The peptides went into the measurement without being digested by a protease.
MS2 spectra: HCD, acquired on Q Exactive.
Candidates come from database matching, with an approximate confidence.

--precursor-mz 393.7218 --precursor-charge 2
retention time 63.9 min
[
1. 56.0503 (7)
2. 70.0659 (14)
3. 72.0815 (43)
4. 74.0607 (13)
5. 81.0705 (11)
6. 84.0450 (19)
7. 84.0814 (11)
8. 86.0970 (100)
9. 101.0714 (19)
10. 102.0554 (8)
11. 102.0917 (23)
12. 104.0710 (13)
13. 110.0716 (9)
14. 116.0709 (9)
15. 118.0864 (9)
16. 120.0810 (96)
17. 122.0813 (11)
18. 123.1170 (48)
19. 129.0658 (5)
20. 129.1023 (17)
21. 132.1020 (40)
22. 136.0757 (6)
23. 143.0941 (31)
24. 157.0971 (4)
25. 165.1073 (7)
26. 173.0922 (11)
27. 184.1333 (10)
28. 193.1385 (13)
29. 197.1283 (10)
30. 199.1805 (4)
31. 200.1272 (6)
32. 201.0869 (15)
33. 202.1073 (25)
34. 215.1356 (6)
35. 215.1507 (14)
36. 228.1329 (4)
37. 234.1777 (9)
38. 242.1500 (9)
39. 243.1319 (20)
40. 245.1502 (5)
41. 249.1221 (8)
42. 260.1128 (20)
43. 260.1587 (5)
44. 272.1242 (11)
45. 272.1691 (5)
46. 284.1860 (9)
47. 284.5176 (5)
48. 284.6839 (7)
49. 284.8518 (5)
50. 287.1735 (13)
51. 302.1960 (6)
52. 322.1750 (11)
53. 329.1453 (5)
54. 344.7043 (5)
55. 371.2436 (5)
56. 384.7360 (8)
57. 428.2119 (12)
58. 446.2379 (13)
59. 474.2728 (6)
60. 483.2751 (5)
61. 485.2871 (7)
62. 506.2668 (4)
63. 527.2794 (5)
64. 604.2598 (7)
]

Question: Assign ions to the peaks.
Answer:
86.0970,imm(L/I)
72.0815,imm(V)
132.1020,y1
243.1319,y2-17
84.0450,imm(E-18)
101.0714,imm(Q)
201.0869,b2
428.2119,b5
173.0922,a2
272.1242,b3
242.1500,y2-18
102.0554,imm(E)
260.1587,y2
527.2794,b6
228.1329,int(AVG)

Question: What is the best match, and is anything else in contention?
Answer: AEAVGVQL
Est. probability: 95%
Close rivals: nothing close

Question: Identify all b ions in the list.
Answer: b2, b3, b5 and b6.

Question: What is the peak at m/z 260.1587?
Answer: The ion y2 accounts for m/z 260.1587: the last 2 residues (QL), charge 1+.